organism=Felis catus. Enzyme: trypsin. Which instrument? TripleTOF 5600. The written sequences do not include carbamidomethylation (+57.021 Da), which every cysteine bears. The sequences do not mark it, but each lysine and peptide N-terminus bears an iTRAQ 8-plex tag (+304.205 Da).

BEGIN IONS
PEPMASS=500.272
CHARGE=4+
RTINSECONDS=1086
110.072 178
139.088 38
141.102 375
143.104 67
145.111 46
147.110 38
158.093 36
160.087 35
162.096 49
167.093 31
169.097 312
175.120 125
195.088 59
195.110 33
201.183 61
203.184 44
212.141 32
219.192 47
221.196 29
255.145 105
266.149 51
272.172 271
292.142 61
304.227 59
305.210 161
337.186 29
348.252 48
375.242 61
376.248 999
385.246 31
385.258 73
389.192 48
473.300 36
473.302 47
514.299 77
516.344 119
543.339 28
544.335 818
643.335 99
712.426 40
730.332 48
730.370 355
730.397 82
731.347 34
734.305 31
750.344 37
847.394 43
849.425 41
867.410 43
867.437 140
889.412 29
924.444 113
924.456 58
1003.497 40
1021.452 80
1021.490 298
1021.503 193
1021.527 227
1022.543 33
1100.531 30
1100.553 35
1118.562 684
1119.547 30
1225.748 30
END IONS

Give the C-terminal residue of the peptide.
R, that is, arginine.

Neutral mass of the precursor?
The value is 1997.059 Da, the product of (m/z − 1.00728) and 4.

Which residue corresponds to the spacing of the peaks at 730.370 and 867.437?
They sit 137.067 apart, and that matches histidine (H) (residue mass 137.059).

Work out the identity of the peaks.
376.248 b1
544.335 b3
1118.562 y10
141.102 internal-PA-CO
730.370 y6
169.097 internal-PA
272.172 y2
1021.503 y9
110.072 imm(H)
305.210 intact tag
867.437 y7
175.120 y1
516.344 a3
255.145 y2-NH3
643.335 y5
514.299 y4
385.258 y3
292.142 internal-PGH
195.088 internal-GH
924.456 y8
266.149 internal-PAP
389.192 internal-PPGH
348.252 a1
473.302 b2
849.425 y7-H2O
712.426 b5
1003.497 y9-H2O
158.093 y1-NH3
1100.553 y10-H2O
167.093 internal-GH-CO
337.186 internal-PAPA

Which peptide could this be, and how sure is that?
APAPAPAPPGHSEELPR
Confidence: confident

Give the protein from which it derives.
Elastin microfibril interfacer 1 (EMILIN1, A0ABI7XES5), residues 282 to 298.

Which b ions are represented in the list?
b1, b2, b3 and b5.

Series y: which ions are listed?
y1, y2, y3, y4, y5, y6, y7, y8, y9 and y10.